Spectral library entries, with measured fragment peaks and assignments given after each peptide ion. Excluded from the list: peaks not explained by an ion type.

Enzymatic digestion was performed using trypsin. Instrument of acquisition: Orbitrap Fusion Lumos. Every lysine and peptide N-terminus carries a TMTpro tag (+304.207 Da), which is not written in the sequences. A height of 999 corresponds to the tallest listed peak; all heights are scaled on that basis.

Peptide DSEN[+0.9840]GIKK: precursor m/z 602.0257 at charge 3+
305.2151 175 intact tag
420.2426 251 b1+
442.3153 71 y2++
451.3198 241 y1+
527.3673 999 y4++
584.8809 162 y5++
692.9178 114 y7++
751.3428 738 b4+
921.4476 91 b6+
1053.7299 120 y4+
Estimated probability: 98%

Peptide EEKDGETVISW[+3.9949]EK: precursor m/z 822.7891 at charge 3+
305.2139 369 intact tag
434.2563 188 b1+
451.3191 796 y1+
476.7670 176 y5-H2O++
485.7780 606 y5++
535.3119 356 y6++
555.8155 381 b4++
576.8323 918 y7-H2O++
580.3625 373 y2+
648.8486 182 b6++
699.3741 625 b7++
748.9080 902 b8++
770.4363 243 y3+
805.4505 348 b9++
857.4656 999 y4+
970.5460 802 y5+
1356.7341 267 y9+
Estimated probability: 90%

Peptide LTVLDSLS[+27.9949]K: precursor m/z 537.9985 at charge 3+
305.2139 182 intact tag
332.1971 72 y6+++
418.2973 222 b1+
451.3195 309 y1+
501.3355 200 b2-H2O+
519.3458 582 b2+
548.3358 231 y2-H2O+
566.3461 881 y2+
590.4188 90 a3+
600.4038 238 b3-H2O+
618.4139 999 b3+
679.4302 139 y3+
731.4962 176 b4+
766.4619 94 y4+
846.5258 216 b5+
881.4871 81 y5+
915.5482 193 b6-H2O+
933.5582 82 b6+
Estimated probability: 90%

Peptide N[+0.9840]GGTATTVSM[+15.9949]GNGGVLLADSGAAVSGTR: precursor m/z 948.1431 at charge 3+
235.0745 65 SM[+15.9949] internal
305.2125 73 intact tag
333.1873 137 y3+
406.1381 66 SM[+15.9949]GN internal
420.2180 245 y4+
420.2436 221 b1+
519.2875 139 y5+
590.3262 88 y6+
635.3314 188 b4+
706.3683 270 b5+
718.3820 190 y8+
789.4065 128 b6-H2O+
790.3846 137 b6-NH3+
805.4150 732 y9+
807.4157 345 b6+
890.4545 407 b7-H2O+
908.4619 416 b7+
920.4406 479 y10+
979.5370 84 a8+
989.5244 343 b8-H2O+
991.4797 999 y11+
1007.5312 899 b8+
1076.5574 169 b9-H2O+
1094.5692 193 b9+
1104.5627 688 y12+
1217.6455 990 y13+
1241.6011 133 b10+
1316.7102 102 y14+
1373.7367 130 y15+
1430.7612 188 y16+
1601.8105 118 y18+
Estimated probability: 98%